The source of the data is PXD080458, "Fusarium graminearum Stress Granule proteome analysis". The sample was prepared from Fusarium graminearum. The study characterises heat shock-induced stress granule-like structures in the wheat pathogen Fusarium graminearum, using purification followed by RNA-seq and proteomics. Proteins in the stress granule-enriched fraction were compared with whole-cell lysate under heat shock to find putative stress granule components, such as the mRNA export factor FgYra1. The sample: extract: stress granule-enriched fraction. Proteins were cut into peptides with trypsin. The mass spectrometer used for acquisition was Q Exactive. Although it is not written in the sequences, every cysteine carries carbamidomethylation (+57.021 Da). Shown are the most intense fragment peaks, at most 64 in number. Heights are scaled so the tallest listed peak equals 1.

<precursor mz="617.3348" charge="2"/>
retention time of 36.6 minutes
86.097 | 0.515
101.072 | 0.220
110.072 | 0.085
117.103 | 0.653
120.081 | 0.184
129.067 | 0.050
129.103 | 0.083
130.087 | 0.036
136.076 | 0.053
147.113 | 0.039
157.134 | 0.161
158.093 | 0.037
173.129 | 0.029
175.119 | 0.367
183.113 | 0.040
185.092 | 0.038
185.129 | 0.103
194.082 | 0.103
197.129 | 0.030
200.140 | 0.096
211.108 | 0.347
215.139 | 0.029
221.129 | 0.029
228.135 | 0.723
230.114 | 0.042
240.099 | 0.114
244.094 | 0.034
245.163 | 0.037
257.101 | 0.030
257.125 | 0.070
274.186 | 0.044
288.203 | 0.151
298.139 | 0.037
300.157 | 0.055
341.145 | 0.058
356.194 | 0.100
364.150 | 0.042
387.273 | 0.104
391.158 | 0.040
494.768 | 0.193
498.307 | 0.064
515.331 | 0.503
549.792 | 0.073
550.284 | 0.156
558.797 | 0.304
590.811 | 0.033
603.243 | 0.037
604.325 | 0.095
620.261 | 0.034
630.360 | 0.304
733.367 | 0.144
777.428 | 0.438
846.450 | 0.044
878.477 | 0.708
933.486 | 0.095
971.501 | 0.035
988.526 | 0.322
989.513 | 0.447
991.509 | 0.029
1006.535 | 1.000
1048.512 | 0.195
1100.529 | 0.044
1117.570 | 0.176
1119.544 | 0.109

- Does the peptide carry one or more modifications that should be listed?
  No reportable modification.

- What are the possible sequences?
  VQQTFDQVLR - almost certain, 99%

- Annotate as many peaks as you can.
  175.119 → y1+
288.203 → y2+
387.273 → y3+
515.331 → y4+
630.360 → y5+
777.428 → y6+
878.477 → y7+
1006.535 → y8+
228.135 → b2+
356.194 → b3+
158.093 → y1-NH3+
498.307 → y4-NH3+
988.526 → y8-H2O+
989.513 → y8-NH3+
494.768 → y8-H2O++
1117.570 → y9-NH3+
558.797 → y9-H2O++
211.108 → b2-NH3+
200.140 → a2+
230.114 → int QT
244.094 → int DQ
257.125 → int QQ
364.150 → int TFD
86.097 → imm L/I
101.072 → imm Q
120.081 → imm F

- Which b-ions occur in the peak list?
  b2 and b3.

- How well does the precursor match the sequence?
  Calc. m/z 617.3329, error +3.0 ppm.

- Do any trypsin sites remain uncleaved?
  No.